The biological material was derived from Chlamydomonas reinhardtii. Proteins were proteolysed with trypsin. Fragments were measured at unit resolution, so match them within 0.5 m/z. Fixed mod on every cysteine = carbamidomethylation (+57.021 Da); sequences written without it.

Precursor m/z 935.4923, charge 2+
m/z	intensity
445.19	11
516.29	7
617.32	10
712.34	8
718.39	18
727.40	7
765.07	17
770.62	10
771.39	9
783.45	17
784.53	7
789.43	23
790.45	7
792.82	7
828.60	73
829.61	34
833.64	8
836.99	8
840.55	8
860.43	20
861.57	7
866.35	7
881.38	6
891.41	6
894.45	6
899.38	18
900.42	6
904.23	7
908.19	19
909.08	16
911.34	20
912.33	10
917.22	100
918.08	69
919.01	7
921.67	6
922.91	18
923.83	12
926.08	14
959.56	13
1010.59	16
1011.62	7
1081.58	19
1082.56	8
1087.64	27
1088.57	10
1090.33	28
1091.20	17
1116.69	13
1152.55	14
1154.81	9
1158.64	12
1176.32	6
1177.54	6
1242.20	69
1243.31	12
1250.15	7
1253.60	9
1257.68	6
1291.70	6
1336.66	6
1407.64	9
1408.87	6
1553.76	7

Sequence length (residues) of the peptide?
A total of 23 residues.

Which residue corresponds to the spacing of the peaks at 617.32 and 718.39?
Measured gap 101.07 versus residue mass 101.05: a match to threonine (T).

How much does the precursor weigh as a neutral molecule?
First m/z − 1.00728, then × 2: 1868.970 Da.

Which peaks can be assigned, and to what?
1087.64 (y13) | 789.43 (y9) | 860.43 (y10) | 911.34 (b12) | 1081.58 (b14) | 718.39 (y8) | 783.45 (b10) | 1010.59 (b13) | 1152.55 (b15) | 959.56 (y11) | 1158.64 (y14) | 445.19 (y5) | 617.32 (y7) | 912.33 (b12 isotope) | 1088.57 (y13 isotope) | 1253.60 (b16) | 1407.64 (b18-H2O) | 712.34 (b9) | 840.55 (b11) | 1082.56 (b14 isotope) | 784.53 (b10 isotope) | 790.45 (y9 isotope) | 861.57 (y10 isotope) | 1553.76 (b20) | 1011.62 (b13 isotope) | 516.29 (y6) | 894.45 (b12-NH3) | 1336.66 (b17-H2O) | 1257.68 (y15)

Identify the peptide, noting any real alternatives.
GAAEAAAAVAGAVAATTAGAAAR 99%

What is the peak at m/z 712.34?
m/z 712.34 is due to b9, that is, the first 9 residues (GAAEAAAAV), charge 1+.